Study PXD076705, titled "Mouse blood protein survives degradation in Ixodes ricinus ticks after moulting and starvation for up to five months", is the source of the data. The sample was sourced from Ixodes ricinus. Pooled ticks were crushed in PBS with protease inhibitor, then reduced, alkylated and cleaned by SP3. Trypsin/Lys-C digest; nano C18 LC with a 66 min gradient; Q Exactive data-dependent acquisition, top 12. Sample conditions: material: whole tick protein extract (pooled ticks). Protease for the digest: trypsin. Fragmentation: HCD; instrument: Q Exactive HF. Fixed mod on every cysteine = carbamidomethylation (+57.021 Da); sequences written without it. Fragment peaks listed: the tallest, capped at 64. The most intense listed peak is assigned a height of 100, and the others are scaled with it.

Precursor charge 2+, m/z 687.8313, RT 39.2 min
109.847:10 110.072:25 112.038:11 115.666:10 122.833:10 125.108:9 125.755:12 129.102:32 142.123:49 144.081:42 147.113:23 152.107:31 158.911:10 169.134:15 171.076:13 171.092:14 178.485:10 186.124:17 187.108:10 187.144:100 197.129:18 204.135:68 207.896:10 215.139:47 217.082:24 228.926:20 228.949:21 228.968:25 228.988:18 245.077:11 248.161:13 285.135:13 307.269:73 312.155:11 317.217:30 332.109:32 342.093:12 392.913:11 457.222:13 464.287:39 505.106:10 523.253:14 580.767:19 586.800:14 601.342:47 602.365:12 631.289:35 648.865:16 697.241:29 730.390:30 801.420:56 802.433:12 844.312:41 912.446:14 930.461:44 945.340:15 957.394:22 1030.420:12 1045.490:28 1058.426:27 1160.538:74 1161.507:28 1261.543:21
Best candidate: LTDDEAEHFLGK (confident)
Modifications: none
Monoisotopic mass: 1373.6463 Da
Explained intensity: 57%
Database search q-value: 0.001
Residues the ladder does not order: none
Peak assignments:
109.847 10 unknown
110.072 25 imm. H
112.038 11 unknown
115.666 10 unknown
122.833 10 unknown
125.108 9 unknown
125.755 12 unknown
129.102 32 y1-H2O
142.123 49 unknown
144.081 42 unknown
147.113 23 y1
152.107 31 unknown
158.911 10 unknown
169.134 15 unknown
171.076 13 unknown
171.092 14 unknown
178.485 10 unknown
186.124 17 y2-H2O
187.108 10 y2-NH3
187.144 100 a2
197.129 18 b2-H2O
204.135 68 y2
207.896 10 unknown
215.139 47 b2
217.082 24 int TD
228.926 20 unknown
228.949 21 unknown
228.968 25 unknown
228.988 18 unknown
245.077 11 int DE
248.161 13 unknown
285.135 13 int HF
307.269 73 unknown
312.155 11 b3-H2O
317.217 30 y3
332.109 32 int TDD
342.093 12 unknown
392.913 11 unknown
457.222 13 y8-NH3 2+
464.287 39 y4
505.106 10 unknown
523.253 14 y9 2+
580.767 19 y10 2+
586.800 14 unknown
601.342 47 y5
602.365 12 unknown
631.289 35 y11 2+
648.865 16 unknown
697.241 29 unknown
730.390 30 y6
801.420 56 y7
802.433 12 unknown
844.312 41 unknown
912.446 14 y8-H2O
930.461 44 y8
945.340 15 unknown
957.394 22 unknown
1030.420 12 unknown
1045.490 28 y9
1058.426 27 b9
1160.538 74 y10
1161.507 28 unknown
1261.543 21 unknown